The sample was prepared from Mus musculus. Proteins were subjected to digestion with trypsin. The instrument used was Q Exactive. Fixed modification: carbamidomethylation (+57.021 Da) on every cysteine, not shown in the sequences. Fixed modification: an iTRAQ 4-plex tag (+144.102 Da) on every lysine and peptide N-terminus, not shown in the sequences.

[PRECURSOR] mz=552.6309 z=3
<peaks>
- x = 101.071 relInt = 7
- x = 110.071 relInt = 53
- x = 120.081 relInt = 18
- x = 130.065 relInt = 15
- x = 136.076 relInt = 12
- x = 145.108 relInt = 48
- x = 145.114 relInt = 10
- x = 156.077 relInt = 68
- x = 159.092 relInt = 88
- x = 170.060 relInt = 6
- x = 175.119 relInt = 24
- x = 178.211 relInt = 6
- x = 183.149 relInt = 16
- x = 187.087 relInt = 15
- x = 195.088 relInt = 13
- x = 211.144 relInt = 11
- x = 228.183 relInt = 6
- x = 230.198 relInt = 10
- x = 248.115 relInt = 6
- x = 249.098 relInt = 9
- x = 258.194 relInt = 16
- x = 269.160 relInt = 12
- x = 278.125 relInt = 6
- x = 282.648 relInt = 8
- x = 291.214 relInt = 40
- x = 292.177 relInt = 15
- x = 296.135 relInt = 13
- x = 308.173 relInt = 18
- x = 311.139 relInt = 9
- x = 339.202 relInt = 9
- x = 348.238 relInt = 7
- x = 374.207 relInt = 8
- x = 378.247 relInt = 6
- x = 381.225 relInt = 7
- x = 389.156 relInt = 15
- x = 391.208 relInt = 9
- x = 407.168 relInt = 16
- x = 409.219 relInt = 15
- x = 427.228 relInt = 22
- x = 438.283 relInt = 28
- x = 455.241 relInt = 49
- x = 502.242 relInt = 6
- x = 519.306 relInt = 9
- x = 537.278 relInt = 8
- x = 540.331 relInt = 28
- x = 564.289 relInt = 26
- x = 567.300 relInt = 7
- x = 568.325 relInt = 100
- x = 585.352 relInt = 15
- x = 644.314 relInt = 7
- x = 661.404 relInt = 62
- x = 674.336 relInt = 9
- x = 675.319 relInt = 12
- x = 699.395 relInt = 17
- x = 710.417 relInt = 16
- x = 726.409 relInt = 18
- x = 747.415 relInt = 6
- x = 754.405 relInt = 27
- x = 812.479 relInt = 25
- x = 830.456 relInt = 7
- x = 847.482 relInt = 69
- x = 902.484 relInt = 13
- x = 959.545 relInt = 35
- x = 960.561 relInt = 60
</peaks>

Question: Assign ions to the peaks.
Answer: y1 156.077 | y2 269.160 | y4 427.228 | y5 564.289 | y5++ 282.648 | y8 902.484 | b1 308.173 | b2 455.241 | b3 568.325 | b4 754.405 | y4-H2O 409.219 | y6-H2O 674.336 | y6-NH3 675.319 | a3 540.331 | a4 726.409 | internal-PL-CO 183.149 | internal-HG 195.088 | internal-PL 211.144 | internal-HGT-H2O 278.125 | internal-HGT 296.135 | internal-PLQ 339.202 | imm Q 101.071 | imm H 110.071 | imm F 120.081 | imm Y 136.076 | imm W 159.092 | intact tag 145.108

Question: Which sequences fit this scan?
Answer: YFLWPLQHGTLH
Certainty: confident

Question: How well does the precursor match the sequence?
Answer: With a calculated m/z of 552.6320, the error comes to -2.0 ppm.

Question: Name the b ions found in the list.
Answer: b1, b2, b3 and b4.

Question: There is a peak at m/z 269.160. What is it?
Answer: The ion at m/z 269.160 is y2, corresponding to the last 2 residues (LH), charge 1+.